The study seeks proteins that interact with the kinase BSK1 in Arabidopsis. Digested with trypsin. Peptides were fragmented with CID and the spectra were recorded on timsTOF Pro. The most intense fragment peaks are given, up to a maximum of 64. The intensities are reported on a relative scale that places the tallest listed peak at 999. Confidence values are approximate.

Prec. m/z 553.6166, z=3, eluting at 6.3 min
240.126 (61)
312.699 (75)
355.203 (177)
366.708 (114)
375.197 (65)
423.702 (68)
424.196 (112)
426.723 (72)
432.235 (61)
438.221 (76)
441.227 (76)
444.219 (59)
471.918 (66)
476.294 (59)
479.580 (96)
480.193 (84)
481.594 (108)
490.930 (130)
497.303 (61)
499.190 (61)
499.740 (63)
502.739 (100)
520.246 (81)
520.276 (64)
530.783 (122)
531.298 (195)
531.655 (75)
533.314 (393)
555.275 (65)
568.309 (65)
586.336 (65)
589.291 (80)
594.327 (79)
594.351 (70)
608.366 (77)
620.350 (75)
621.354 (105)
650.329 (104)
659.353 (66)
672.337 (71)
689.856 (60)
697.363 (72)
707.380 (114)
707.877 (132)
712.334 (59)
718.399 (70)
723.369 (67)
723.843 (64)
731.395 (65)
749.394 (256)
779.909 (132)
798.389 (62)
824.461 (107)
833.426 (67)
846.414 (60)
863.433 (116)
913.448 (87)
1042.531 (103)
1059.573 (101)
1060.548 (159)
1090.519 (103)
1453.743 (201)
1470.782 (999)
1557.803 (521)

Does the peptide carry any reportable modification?
No.

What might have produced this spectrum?
TSGPEKPVNESGSGKGK (99%)

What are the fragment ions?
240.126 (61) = ?
312.699 (75) = ?
355.203 (177) = int. PEK
366.708 (114) = ?
375.197 (65) = y8++
423.702 (68) = y9-NH3++
424.196 (112) = ?
426.723 (72) = ?
432.235 (61) = ?
438.221 (76) = ?
441.227 (76) = ?
444.219 (59) = ?
471.918 (66) = ?
476.294 (59) = y5
479.580 (96) = ?
480.193 (84) = ?
481.594 (108) = ?
490.930 (130) = y15+++
497.303 (61) = ?
499.190 (61) = ?
499.740 (63) = ?
502.739 (100) = ?
520.246 (81) = ?
520.276 (64) = ?
530.783 (122) = ?
531.298 (195) = ?
531.655 (75) = ?
533.314 (393) = y6
555.275 (65) = b11-NH3++
568.309 (65) = ?
586.336 (65) = ?
589.291 (80) = ?
594.327 (79) = y12++
594.351 (70) = ?
608.366 (77) = ?
620.350 (75) = y7
621.354 (105) = ?
650.329 (104) = y13-NH3++
659.353 (66) = ?
672.337 (71) = ?
689.856 (60) = ?
697.363 (72) = b7
707.380 (114) = y14++
707.877 (132) = y14++ iso1
712.334 (59) = ?
718.399 (70) = ?
723.369 (67) = ?
723.843 (64) = ?
731.395 (65) = ?
749.394 (256) = y8
779.909 (132) = ?
798.389 (62) = ?
824.461 (107) = ?
833.426 (67) = ?
846.414 (60) = y9-NH3
863.433 (116) = y9
913.448 (87) = ?
1042.531 (103) = y11-NH3
1059.573 (101) = y11
1060.548 (159) = ?
1090.519 (103) = ?
1453.743 (201) = y15-NH3
1470.782 (999) = y15
1557.803 (521) = y16